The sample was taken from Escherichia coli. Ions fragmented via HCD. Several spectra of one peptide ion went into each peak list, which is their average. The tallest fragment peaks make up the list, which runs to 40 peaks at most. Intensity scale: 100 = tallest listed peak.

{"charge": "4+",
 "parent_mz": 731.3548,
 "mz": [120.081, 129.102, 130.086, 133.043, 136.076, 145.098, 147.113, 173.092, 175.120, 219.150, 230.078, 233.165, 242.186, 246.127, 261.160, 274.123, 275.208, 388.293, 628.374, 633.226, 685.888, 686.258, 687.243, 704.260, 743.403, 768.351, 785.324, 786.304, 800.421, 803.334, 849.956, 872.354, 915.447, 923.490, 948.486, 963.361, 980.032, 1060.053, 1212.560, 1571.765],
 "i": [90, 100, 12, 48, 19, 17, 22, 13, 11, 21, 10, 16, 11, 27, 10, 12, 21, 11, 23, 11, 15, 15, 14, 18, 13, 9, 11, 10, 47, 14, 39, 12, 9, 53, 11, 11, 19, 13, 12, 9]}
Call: TAN[Deamidated]GC[Carbamidomethyl]EAVC[Carbamidomethyl]IFVNDDGSRPVLEELKK
Probability correct: 0.90
Chemical formula: C123H200N34O44S2 | Monoisotopic mass: 2921.3899 Da | Matched intensity: 78% | Source protein: D-lactate dehydrogenase (ldhA, P52643) | Taxon: Escherichia coli | Order not fixed by the main ion series: T1-A2, N3-V8, G16-E23
Interpreted peaks: Imm-F 120.081 | y1-H2O 129.102 | y1-NH3 130.086 | Imm-C(cam) 133.043 | a2 145.098 | y1 147.113 | b2 173.092 | int(ND) 230.078 | int(IF-CO) 233.165 | int(LK) 242.186 | int(C[Carbamidomethyl]I-CO) 246.127 | int(IF) 261.160 | int(C[Carbamidomethyl]I) 274.123 | y2 275.208 | y3 388.293 | y11²⁺ 628.374 | y12²⁺ 685.888 | b7-H2O 687.243 | y13²⁺ 743.403 | b8-H2O 786.304 | y14²⁺ 800.421 | y15²⁺ 849.956 | y16²⁺ 923.490 | y17²⁺ 980.032 | y18²⁺ 1060.053